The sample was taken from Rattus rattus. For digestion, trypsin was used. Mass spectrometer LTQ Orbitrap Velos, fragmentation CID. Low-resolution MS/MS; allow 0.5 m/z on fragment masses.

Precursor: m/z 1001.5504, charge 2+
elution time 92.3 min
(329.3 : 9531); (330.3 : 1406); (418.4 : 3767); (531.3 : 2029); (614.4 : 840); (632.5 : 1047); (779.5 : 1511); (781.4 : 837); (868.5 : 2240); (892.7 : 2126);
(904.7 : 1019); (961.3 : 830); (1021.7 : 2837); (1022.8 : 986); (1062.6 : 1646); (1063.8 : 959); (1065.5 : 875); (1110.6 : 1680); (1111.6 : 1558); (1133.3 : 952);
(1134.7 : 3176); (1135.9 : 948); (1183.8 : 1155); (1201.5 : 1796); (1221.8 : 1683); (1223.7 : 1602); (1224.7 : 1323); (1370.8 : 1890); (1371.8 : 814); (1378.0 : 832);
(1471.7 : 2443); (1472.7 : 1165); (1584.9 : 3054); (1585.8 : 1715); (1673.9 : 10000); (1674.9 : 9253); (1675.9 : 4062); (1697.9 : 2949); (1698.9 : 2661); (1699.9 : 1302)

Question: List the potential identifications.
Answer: (itraq8)-LLTFLEISSSYDPGR [0.90]

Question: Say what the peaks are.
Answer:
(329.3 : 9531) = y3; (330.3 : 1406) = ?; (418.4 : 3767) = b1; (531.3 : 2029) = b2; (614.4 : 840) = b3-H2O; (632.5 : 1047) = b3; (779.5 : 1511) = b4; (781.4 : 837) = y7; (868.5 : 2240) = y8; (892.7 : 2126) = b5;
(904.7 : 1019) = ?; (961.3 : 830) = ?; (1021.7 : 2837) = b6; (1022.8 : 986) = b6 isotope; (1062.6 : 1646) = ?; (1063.8 : 959) = ?; (1065.5 : 875) = ?; (1110.6 : 1680) = y10; (1111.6 : 1558) = ?; (1133.3 : 952) = ?;
(1134.7 : 3176) = b7; (1135.9 : 948) = b7 isotope; (1183.8 : 1155) = ?; (1201.5 : 1796) = ?; (1221.8 : 1683) = b8; (1223.7 : 1602) = y11; (1224.7 : 1323) = y11 isotope; (1370.8 : 1890) = y12; (1371.8 : 814) = y12 isotope; (1378.0 : 832) = b10-H2O;
(1471.7 : 2443) = y13; (1472.7 : 1165) = y13 isotope; (1584.9 : 3054) = y14; (1585.8 : 1715) = y14 isotope; (1673.9 : 10000) = b12; (1674.9 : 9253) = b12 isotope; (1675.9 : 4062) = ?; (1697.9 : 2949) = ?; (1698.9 : 2661) = ?; (1699.9 : 1302) = ?

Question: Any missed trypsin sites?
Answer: None present.

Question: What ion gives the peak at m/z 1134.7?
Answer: m/z 1134.7: b7, the first 7 residues (LLTFLEI), charge 1+.

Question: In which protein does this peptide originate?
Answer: VPS39 subunit of HOPS complex (Vps39, A0A0G2KA50, Rattus norvegicus), residues 662 to 676.